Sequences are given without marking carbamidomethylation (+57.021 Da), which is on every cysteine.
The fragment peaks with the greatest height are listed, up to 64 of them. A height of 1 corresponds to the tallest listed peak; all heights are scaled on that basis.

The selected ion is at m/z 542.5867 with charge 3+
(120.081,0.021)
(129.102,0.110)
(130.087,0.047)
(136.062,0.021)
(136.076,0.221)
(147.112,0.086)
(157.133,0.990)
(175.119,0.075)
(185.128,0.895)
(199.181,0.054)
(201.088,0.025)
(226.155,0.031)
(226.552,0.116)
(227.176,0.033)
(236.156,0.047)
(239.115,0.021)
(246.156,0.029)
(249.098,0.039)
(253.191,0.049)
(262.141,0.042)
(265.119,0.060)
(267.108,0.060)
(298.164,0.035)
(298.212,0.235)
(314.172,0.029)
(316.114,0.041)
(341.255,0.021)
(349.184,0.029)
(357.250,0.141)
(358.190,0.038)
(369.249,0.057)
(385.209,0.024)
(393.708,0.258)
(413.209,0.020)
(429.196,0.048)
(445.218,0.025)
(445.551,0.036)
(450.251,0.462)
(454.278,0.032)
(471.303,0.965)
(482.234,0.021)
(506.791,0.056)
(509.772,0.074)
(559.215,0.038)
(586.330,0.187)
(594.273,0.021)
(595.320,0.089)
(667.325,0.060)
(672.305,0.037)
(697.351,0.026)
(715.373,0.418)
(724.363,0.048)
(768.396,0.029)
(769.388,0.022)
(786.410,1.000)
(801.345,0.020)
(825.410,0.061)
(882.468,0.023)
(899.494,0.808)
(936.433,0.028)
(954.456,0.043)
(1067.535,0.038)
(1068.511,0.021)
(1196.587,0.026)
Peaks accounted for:
m/z 147.112: y1+ +K
m/z 595.320: y4+ +YRE
m/z 298.164: y4++
m/z 724.363: y5+ +E
m/z 825.410: y6+ +T
m/z 413.209: y6++
m/z 954.456: y7+ +E
m/z 1067.535: y8+ +L
m/z 1196.587: y9+ +E
m/z 667.325: y10++ +H
m/z 445.218: y10+++
m/z 559.215: b4+
m/z 672.305: b5+ +L
m/z 801.345: b6+ +E
m/z 129.102: y1-H2O+
m/z 130.087: y1-NH3+
m/z 936.433: y7-H2O+
m/z 265.119: a2+
m/z 136.076: immonium Y
m/z 445.551: y10+++ iso1
Putative IDs:
- YEHELETEYREK (0.90)
Formula: C71H104N18O26
Theoretical neutral mass: 1624.7369 Da
Precursor error: +0.8 ppm
Order not shown by the fragments: Y1-E2, Y9-E11

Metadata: organism=Fervidobacterium pennivorans DSM 9078. Sample conditions: strain: DSM 9078; genome: CP003260. Cleavage enzyme: trypsin. Source instrument: Orbitrap Exploris 480.